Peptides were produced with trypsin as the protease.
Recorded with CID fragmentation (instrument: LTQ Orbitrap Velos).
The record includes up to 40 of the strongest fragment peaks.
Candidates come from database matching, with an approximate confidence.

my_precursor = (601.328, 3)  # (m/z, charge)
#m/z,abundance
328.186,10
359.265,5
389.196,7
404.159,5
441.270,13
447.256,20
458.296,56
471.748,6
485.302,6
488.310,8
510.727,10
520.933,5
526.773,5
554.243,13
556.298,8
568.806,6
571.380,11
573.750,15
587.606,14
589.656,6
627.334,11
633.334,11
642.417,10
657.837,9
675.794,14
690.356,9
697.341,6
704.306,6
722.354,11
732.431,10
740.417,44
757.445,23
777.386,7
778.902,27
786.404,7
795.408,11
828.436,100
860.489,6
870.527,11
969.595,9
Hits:
1. LVSQVEQASQMLELVK | 90%
Formula: C78H136N20O26S
Matched intensity: 8%
Bonds covered: 5 of 15
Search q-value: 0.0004
Peak assignments:
359.265 y3
488.310 y4
732.431 y6
786.404 y14-18^2
795.408 y14^2
860.489 y7